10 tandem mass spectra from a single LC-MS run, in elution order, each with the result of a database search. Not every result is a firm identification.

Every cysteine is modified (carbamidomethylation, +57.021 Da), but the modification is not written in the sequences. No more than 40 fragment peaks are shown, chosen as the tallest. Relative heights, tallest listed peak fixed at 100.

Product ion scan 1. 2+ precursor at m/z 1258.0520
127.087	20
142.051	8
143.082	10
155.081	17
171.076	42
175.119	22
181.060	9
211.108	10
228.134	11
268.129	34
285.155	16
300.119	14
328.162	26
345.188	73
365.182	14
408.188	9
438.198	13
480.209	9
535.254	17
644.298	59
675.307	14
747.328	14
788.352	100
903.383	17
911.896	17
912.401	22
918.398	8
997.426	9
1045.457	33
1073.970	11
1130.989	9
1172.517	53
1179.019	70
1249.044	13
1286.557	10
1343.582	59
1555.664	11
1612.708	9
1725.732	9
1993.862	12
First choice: TGPP(+15.99)GPP(+15.99)GPP(+15.99)GPDGNP(+15.99)GVDGSP(+15.99)GEP(+15.99)GR (confidence 35%)
Neutral mass: 2514.089 Da
Assigned peaks: 127.087 [internal-GP-CO], 143.082 [internal-P(+15.99)G-CO], 155.081 [internal-GP], 171.076 [internal-P(+15.99)G], 175.119 [y1], 211.108 [internal-PP(+15.99)], 228.134 [a3], 268.129 [internal-GPP(+15.99)], 300.119 [internal-P(+15.99)GE], 328.162 [y3-NH3], 345.188 [y3], 365.182 [internal-PP(+15.99)GP], 408.188 [b5-H2O], 438.198 [internal-P(+15.99)GPP(+15.99)G], 480.209 [internal-PP(+15.99)GPD], 535.254 [internal-PP(+15.99)GPP(+15.99)G], 644.298 [y6], 675.307 [b8-H2O], 788.352 [y8], 903.383 [y9], 911.896 [y19²⁺], 912.401 [y19²⁺ isotope], 1045.457 [y22²⁺], 1073.970 [y23²⁺], 1172.517 [b13], 1179.019 [y25²⁺], 1249.044 [prec-H2O²⁺], 1286.557 [y13], 1343.582 [b15], 1555.664 [y16], 1612.708 [b18], 1725.732 [y18]

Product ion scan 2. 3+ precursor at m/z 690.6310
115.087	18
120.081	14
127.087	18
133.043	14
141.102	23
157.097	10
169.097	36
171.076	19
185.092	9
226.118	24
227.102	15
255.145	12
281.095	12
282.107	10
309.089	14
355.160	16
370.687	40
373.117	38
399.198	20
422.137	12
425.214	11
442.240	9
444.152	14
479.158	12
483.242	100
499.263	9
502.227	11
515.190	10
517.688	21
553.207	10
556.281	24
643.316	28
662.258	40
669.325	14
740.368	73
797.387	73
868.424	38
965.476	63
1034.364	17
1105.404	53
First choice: FPEQCPCDAPAGPSGGP(+15.99)GPR (confidence 70%)
Neutral mass: 2068.871 Da
Assigned peaks: 120.081 [F immonium], 133.043 [C(cam) immonium], 141.102 [internal-AP-CO], 157.097 [internal-PS-CO], 169.097 [internal-AP], 171.076 [internal-GP(+15.99)], 185.092 [internal-PS], 226.118 [internal-PAG], 227.102 [internal-PE], 255.145 [y2-NH3], 355.160 [internal-PEQ], 370.687 [y8²⁺], 373.117 [internal-PCD], 399.198 [y9²⁺], 425.214 [y4-NH3], 442.240 [y4], 444.152 [internal-PCDA], 483.242 [y11²⁺], 499.263 [y5], 502.227 [b4], 515.190 [internal-PEQC], 556.281 [y6], 643.316 [y7], 662.258 [b5], 740.368 [y8], 797.387 [y9], 868.424 [y10], 965.476 [y11], 1034.364 [b8], 1105.404 [b9]

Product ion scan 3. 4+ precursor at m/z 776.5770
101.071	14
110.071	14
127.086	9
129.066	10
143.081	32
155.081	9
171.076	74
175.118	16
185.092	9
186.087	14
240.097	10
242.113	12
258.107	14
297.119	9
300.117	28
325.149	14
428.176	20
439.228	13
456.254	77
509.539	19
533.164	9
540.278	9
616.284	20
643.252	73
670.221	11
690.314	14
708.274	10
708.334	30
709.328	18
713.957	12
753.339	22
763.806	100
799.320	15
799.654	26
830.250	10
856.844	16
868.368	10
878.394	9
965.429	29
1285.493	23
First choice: GPP(+15.99)GPTGQP(+15.99)GSP(+15.99)GEQGQP(+15.99)GAP(+15.99)GSCDHCPP(+15.99)AR (confidence 35%)
Neutral mass: 3102.279 Da
Assigned peaks: 101.071 [Q immonium], 110.071 [H immonium], 127.086 [a2], 129.066 [internal-GA], 143.081 [internal-P(+15.99)G-CO], 155.081 [b2], 171.076 [internal-P(+15.99)G], 175.118 [y1], 185.092 [internal-AP(+15.99)], 186.087 [internal-GQ], 240.097 [internal-EQ-H2O], 242.113 [internal-QP(+15.99)], 258.107 [internal-EQ], 300.117 [internal-P(+15.99)GE], 325.149 [b4], 428.176 [internal-P(+15.99)GEQ], 439.228 [y4-NH3], 456.254 [y4], 509.539 [y14³⁺], 533.164 [internal-P(+15.99)GSCD], 616.284 [y5], 643.252 [y11²⁺], 670.221 [internal-P(+15.99)GSCDH], 690.314 [b8-H2O], 708.334 [b8], 753.339 [y6], 763.806 [y14²⁺], 799.320 [y23³⁺], 799.654 [y23³⁺ isotope], 868.368 [y7], 878.394 [b10], 965.429 [b11], 1285.493 [y11]

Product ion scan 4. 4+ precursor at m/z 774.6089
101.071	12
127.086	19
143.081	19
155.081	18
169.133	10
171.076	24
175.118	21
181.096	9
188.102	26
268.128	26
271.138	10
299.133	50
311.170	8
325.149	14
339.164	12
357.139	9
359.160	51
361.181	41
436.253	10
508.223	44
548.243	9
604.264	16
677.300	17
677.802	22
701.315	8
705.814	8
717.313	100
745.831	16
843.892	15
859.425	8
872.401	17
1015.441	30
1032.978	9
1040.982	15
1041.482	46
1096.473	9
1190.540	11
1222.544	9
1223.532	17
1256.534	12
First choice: AGP(+15.99)PGRP(+15.99)GNSGNAGPP(+15.99)GPVGPP(+15.99)GAP(+15.99)GQP(+15.99)GADGER (confidence 15%) / AGPP(+15.99)GRP(+15.99)GNSGNAGP(+15.99)PGPVGPP(+15.99)GAP(+15.99)GQP(+15.99)GADGER (confidence 15%)
Neutral mass: 3094.406 Da
Assigned peaks under the best match: 101.071 [a2], 127.086 [internal-PG-CO], 143.081 [internal-GP(+15.99)-CO], 155.081 [internal-PG], 171.076 [internal-GP(+15.99)], 175.118 [y1], 181.096 [y3²⁺], 268.128 [internal-GP(+15.99)P], 299.133 [internal-P(+15.99)GQ], 311.170 [a4], 325.149 [internal-GP(+15.99)PG], 339.164 [b4], 357.139 [internal-P(+15.99)GAD], 359.160 [y7²⁺], 361.181 [y3], 508.223 [y10²⁺], 604.264 [y6], 677.300 [y14²⁺], 677.802 [y14²⁺ isotope], 705.814 [y15²⁺], 717.313 [y7], 1015.441 [y10], 1040.982 [b24²⁺], 1222.544 [b14], 1256.534 [y13]

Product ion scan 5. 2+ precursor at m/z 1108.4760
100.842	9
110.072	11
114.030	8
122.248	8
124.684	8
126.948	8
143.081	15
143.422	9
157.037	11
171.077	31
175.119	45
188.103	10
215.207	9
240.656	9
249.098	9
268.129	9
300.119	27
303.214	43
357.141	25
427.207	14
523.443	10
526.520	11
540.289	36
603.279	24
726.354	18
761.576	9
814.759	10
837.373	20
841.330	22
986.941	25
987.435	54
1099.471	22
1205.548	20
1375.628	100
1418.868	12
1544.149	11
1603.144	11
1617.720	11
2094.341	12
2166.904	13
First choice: DGAP(+15.99)GEGP(+15.99)GAP(+15.99)GPP(+15.99)GPDADLHDR (confidence 35%)
Neutral mass: 2214.937 Da
Assigned peaks: 110.072 [H immonium], 143.081 [internal-P(+15.99)G-CO], 171.077 [internal-P(+15.99)G], 175.119 [y1], 268.129 [internal-P(+15.99)GP], 300.119 [internal-P(+15.99)GE], 357.141 [b4], 427.207 [y3], 540.289 [y4], 603.279 [y11²⁺], 726.354 [y6], 837.373 [y17²⁺], 841.330 [b10], 986.941 [y20²⁺], 987.435 [y20²⁺ isotope], 1099.471 [prec-H2O²⁺], 1205.548 [y11], 1375.628 [y13]

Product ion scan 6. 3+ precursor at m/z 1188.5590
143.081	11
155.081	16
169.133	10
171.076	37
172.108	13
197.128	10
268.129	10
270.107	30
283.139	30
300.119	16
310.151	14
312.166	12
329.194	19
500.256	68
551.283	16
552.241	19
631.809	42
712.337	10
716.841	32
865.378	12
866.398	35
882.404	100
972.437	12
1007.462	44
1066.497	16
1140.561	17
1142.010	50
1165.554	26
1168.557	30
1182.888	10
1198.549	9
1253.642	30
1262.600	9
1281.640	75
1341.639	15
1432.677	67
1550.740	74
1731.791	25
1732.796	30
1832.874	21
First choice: GEP(+15.99)GRP(+15.99)ASSTPVLPGDPGQP(+15.99)GEP(+15.99)GPP(+15.99)GLP(+15.99)GPDGNPGR (confidence 35%)
Neutral mass: 3562.655 Da
Assigned peaks: 143.081 [internal-P(+15.99)G-CO], 155.081 [internal-PG], 169.133 [internal-PV-CO], 171.076 [internal-P(+15.99)G], 197.128 [internal-PV], 268.129 [internal-P(+15.99)GP], 270.107 [internal-PGD], 283.139 [internal-PGQ], 300.119 [b3], 312.166 [y3-NH3], 329.194 [y3], 500.256 [y5], 551.283 [internal-P(+15.99)GPP(+15.99)GL], 552.241 [internal-PGDPGQ], 631.809 [y13²⁺], 712.337 [y7], 716.841 [y15²⁺], 865.378 [y9-NH3], 866.398 [y18²⁺], 882.404 [y9], 972.437 [b10], 1007.462 [y21²⁺], 1066.497 [b22²⁺], 1140.561 [a12], 1142.010 [y24²⁺], 1165.554 [y12], 1168.557 [b12], 1182.888 [prec-NH3³⁺], 1198.549 [y25²⁺], 1253.642 [a13], 1262.600 [y13], 1281.640 [b13], 1341.639 [b28²⁺], 1432.677 [y15], 1550.740 [b16], 1731.791 [y18], 1732.796 [y18 isotope], 1832.874 [b19]

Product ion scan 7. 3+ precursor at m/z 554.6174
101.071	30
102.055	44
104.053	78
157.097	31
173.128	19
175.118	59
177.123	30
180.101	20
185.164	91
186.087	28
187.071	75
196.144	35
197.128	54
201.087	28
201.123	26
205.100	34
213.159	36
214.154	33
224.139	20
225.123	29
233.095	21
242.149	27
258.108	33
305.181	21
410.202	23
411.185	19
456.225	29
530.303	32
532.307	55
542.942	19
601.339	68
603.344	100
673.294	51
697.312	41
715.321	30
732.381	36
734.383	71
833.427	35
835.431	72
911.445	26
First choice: QLGEAESLTMANLQR as its M+1 isotope (confidence 99%)
Explained intensity: 41%
Neutral mass: 1660.830 Da (M+1 peak)
Order not fixed by the main ion series: Q1-L2, G3-S7, N12-Q14
Assigned peaks: 101.071 [a1], 102.055 [E immonium], 104.053 [M immonium], 175.118 [y1], 214.154 [a2], 224.139 [b2-H2O], 225.123 [b2-NH3], 242.149 [b2], 258.108 [internal-GEA], 410.202 [b4-H2O], 411.185 [b4-NH3], 530.303 [y4], 601.339 [y5], 697.312 [b7-H2O], 715.321 [b7], 732.381 [y6], 833.427 [y7], 911.445 [b9-H2O]

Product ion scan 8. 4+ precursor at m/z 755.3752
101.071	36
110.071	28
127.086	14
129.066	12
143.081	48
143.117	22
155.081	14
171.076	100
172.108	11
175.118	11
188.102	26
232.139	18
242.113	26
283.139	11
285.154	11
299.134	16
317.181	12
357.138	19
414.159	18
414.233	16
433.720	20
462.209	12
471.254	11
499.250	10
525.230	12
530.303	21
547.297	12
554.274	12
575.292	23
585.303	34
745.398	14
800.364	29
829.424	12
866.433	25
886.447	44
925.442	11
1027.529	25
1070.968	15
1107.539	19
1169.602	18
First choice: GLP(+15.99)GPHGLPGQP(+15.99)GPP(+15.99)GSP(+15.99)GQP(+15.99)GLGGNQGLQGR (confidence 30%)
Neutral mass: 3017.472 Da
Assigned peaks: 101.071 [Q immonium], 110.071 [H immonium], 143.117 [a2], 175.118 [y1], 232.139 [y2], 283.139 [internal-PGQ], 285.154 [internal-GLGG], 299.134 [internal-GQP(+15.99)], 462.209 [internal-P(+15.99)GPHG], 525.230 [internal-P(+15.99)GPP(+15.99)GS], 530.303 [y5], 547.297 [a6], 575.292 [b6], 585.303 [y12²⁺], 745.398 [b8], 829.424 [y8], 886.447 [y9], 925.442 [b20²⁺], 1027.529 [b11], 1169.602 [y12]

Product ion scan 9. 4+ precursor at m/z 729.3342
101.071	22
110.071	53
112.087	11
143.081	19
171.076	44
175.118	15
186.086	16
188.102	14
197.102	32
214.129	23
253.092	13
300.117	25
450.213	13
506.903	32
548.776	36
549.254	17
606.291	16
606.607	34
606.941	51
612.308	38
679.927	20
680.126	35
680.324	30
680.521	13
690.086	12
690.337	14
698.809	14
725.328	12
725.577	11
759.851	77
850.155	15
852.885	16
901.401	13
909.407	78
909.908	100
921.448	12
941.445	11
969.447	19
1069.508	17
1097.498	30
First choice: GRP(+15.99)GQQGSQGQP(+15.99)GEP(+15.99)GHDGTP(+15.99)GRP(+15.99)GPP(+15.99)GR (confidence 35%)
Neutral mass: 2913.308 Da
Assigned peaks: 101.071 [Q immonium], 110.071 [H immonium], 112.087 [R-NH3 immonium], 143.081 [internal-P(+15.99)G-CO], 171.076 [internal-P(+15.99)G], 175.118 [y1], 186.086 [internal-GQ], 197.102 [b2-NH3], 214.129 [b2], 253.092 [internal-HD], 300.117 [internal-P(+15.99)GE], 450.213 [y13³⁺], 506.903 [y15³⁺], 548.776 [y11²⁺], 549.254 [b11²⁺], 606.291 [y12²⁺], 606.607 [y18³⁺], 606.941 [y18³⁺ isotope], 612.308 [y6], 698.809 [b14²⁺], 759.851 [y15²⁺], 852.885 [y17²⁺], 909.407 [y18²⁺], 909.908 [y18²⁺ isotope], 921.448 [y9-NH3], 941.445 [a10], 969.447 [b10], 1069.508 [a11], 1097.498 [b11]

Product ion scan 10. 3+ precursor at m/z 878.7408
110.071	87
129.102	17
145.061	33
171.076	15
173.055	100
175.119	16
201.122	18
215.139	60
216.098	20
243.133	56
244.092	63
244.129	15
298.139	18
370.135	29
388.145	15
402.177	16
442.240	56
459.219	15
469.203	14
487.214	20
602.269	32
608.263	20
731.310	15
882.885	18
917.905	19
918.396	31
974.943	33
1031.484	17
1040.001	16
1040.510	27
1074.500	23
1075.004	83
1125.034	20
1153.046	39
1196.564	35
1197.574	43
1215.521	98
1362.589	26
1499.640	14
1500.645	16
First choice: DGASGVSLLATYHFPGGCIECPP(+15.99)GR (confidence 70%)
Neutral mass: 2633.201 Da
Assigned peaks: 110.071 [H immonium], 145.061 [a2], 171.076 [internal-P(+15.99)G], 173.055 [b2], 175.119 [y1], 201.122 [internal-SL], 215.139 [internal-IE-CO], 216.098 [a3], 243.133 [internal-IE], 244.092 [b3], 244.129 [internal-SGV], 370.135 [b5-H2O], 388.145 [b5], 402.177 [internal-TYH], 442.240 [y4], 459.219 [a6], 469.203 [b6-H2O], 487.214 [b6], 602.269 [y5], 608.263 [y11²⁺], 731.310 [y6], 917.905 [y16²⁺], 1074.500 [y19²⁺], 1215.521 [y11], 1362.589 [y12], 1499.640 [y13], 1500.645 [y13 isotope]

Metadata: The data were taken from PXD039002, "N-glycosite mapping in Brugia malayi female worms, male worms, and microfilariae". The origin of the sample is Brugia malayi. The sample: material: whole worms; time: adult male; treatment: PNGase F deglycosylation in 18O water; extract: total tryptic peptides (no enrichment). The digestion used trypsin. MS used: Q Exactive.